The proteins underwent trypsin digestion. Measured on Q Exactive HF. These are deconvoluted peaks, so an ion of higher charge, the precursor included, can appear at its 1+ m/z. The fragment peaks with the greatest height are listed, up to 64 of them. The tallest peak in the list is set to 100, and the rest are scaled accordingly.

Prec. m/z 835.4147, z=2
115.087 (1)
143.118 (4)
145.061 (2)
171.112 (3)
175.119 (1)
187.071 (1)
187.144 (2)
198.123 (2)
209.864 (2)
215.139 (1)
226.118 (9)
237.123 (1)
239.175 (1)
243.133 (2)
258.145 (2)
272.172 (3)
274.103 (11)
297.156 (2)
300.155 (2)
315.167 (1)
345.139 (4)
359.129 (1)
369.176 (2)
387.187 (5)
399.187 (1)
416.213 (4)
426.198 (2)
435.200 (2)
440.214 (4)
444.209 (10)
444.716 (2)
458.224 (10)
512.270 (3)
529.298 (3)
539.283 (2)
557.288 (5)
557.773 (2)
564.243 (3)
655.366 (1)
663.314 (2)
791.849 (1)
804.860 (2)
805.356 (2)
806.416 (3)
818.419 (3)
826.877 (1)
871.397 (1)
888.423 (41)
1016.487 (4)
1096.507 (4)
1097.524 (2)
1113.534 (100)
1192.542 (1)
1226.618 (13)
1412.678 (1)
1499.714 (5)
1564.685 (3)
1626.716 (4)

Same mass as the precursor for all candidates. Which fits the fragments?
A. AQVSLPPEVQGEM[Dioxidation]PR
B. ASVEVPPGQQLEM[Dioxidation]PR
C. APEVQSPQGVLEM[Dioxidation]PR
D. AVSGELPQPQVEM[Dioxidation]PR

AVSGELPQPQVEM[Dioxidation]PR, candidate D.

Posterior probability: 0.90
Peak annotations: y9 (1113.53); y7 (888.42); y10 (1226.62); internal SGE (274.10); b5 (444.21); internal PQ (226.12); internal SGEL (387.19); y13 (1499.71); b6 (557.29); y9-NH3 (1096.51); a2 (143.12); y8 (1016.49); a5 (416.21); a6 (529.30); y4 (564.24); b2 (171.11); y2 (272.17); internal GEL (300.16); b6-H2O (539.28); y3 (435.20); y7 2+ (444.72); y5 (663.31); internal EL (243.13); internal PQ-CO (198.12); b5-H2O (426.20); b4-H2O (297.16); b3 (258.15); internal SG (145.06); y7-NH3 (871.40); internal EL-CO (215.14); b4 (315.17); y1 (175.12); internal GE (187.07); y12 (1412.68)